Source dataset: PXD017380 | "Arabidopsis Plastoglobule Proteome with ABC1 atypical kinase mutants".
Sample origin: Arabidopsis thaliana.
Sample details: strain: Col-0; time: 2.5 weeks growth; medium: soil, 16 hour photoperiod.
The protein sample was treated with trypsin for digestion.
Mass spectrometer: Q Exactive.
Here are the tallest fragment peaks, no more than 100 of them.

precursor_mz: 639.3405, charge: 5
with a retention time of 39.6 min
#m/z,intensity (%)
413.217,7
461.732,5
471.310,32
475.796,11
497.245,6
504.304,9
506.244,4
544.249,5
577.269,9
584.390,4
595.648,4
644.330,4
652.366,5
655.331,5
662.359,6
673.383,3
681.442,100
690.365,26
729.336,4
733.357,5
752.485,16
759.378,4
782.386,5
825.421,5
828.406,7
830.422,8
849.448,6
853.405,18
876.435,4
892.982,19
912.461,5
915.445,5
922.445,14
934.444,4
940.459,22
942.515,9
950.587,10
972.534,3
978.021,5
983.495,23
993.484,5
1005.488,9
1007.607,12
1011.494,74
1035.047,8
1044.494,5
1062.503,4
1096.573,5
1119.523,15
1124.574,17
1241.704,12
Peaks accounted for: 471.310 y4, 584.390 y5 +I, 681.442 y6 +P, 752.485 y7 +A, 950.587 y9 +PT, 475.796 y9(2+), 1007.607 y10 +G, 504.304 y10(2+), 1241.704 y12 +SF, 849.448 y16(2+), 892.982 y17(2+) +S, 595.648 y17(3+), 942.515 y18(2+) +V, 978.021 y19(2+) +A, 652.366 y19(3+), 1035.047 y20(2+) +N, 577.269 b5, 690.365 b6 +I, 853.405 b7 +Y, 940.459 b8 +S, 1011.494 b9 +A, 506.244 b9(2+), 1124.574 b10 +L, 655.331 b12(2+) +NA, 922.445 b8-18, 461.732 b8-18(2+), 993.484 b9-18, 497.245 b9-18(2+), 912.461 a8, 983.495 a9
Peptide matches:
- ASFRDIYSALNAVSGHYVSFGPTAPIPAKR, probability 99%
Formula: C146H222N40O41
Precursor mass error: +4.5 ppm
Explained intensity: 81%
Bonds covered: 17 of 29
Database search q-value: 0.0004
Precursor neutral mass: 3191.666 Da
Order not shown by the fragments: A1-D5, G15-V18, S19-F20, P22-T23, P27-R30